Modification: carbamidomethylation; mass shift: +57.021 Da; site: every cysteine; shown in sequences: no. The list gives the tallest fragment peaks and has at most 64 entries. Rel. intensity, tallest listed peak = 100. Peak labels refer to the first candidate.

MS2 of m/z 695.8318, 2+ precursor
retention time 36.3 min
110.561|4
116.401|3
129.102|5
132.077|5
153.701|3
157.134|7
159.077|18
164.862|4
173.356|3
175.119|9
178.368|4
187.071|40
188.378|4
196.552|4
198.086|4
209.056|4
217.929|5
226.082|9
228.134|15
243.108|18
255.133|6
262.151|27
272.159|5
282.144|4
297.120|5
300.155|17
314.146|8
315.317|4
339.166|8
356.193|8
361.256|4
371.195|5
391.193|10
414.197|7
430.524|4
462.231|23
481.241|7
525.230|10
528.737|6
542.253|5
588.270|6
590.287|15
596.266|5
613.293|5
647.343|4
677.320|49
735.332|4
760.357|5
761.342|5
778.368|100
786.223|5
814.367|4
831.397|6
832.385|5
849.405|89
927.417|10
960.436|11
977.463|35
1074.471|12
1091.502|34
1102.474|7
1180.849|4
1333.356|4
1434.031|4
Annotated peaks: y1 +R (175.119), y2 +S (262.151), y3 +E (391.193), y4 +A (462.231), y5 +Q (590.287), y6 +S (677.320), y6(2+) (339.166), y7 +T (778.368), y8 +A (849.405), y9 +Q (977.463), y10 +N (1091.502), b2 +DA (187.071), b3 +L (300.155), b4 +N (414.197), b5 +Q (542.253), b6 +A (613.293), y7-18 (760.357), y7-17 (761.342), y8-18 (831.397), y8-17 (832.385), y9-17 (960.436), y10-17 (1074.471), b3-18 (282.144), b5-17 (525.230), b6-17 (596.266), a2 (159.077), a3 (272.159), int(LN) (228.134), int(NQ) (243.108), int(NQA) (314.146), int(LNQ) (356.193)
Call: DALNQATSQAESR (confident, 99%)
Mods: none
Molecular formula: C54H91N19O24
Share of listed intensity explained: 79%
Cleavages seen: 11 of 12
Protein's organism: Sparus aurata

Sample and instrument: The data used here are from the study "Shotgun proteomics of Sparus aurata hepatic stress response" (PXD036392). Sample: Sparus aurata. Experimental condition: material: liver; trial: hypoxia; time: 48 h. The protease used was trypsin. Mass spectrometer used: Q Exactive.